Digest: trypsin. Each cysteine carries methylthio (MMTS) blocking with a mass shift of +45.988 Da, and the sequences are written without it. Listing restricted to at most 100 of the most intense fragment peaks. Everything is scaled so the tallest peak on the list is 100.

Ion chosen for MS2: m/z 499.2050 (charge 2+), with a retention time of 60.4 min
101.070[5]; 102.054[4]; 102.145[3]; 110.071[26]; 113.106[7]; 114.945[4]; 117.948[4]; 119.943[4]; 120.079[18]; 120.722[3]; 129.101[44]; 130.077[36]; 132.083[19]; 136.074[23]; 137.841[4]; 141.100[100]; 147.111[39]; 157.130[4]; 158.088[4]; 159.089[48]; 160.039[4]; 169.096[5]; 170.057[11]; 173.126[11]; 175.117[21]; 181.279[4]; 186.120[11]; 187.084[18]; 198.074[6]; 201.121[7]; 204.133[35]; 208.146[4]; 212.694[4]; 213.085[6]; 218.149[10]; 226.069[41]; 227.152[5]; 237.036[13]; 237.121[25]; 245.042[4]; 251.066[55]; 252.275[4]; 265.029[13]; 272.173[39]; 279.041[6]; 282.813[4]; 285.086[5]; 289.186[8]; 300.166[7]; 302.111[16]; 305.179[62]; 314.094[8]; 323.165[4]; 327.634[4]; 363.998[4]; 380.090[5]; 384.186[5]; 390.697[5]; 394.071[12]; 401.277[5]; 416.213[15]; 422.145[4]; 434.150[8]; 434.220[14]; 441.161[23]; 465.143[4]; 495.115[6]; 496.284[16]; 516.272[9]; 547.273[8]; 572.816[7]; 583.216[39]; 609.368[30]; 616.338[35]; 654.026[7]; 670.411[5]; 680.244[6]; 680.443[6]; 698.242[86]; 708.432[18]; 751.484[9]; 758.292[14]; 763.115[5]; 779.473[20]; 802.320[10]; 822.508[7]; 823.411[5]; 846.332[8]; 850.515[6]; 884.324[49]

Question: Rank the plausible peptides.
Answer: LWDCETGK 99%

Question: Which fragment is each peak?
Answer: 102.054 imm E; 129.101 y1-H2O; 147.111 y1; 159.089 imm W; 204.133 y2; 272.173 a2; 300.166 b2; 305.179 y3; 380.090 internal-CET; 394.071 internal-DCE; 416.213 y4-H2O; 434.150 y7-NH3^2+; 434.220 y4; 495.115 internal-DCET; 583.216 y5; 698.242 y6; 884.324 y7

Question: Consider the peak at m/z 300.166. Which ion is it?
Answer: The signal at m/z 300.166 is annotated b2: the first 2 residues (LW), charge 1+.

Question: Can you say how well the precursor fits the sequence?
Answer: The computed m/z is 499.2095; the error is therefore -9.1 ppm.

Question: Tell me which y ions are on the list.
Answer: y1, y2, y3, y4, y5, y6 and y7.

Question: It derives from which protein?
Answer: Eukaryotic translation initiation factor 3 subunit I (Eif3i, Q9QZD9), residues 78 to 85.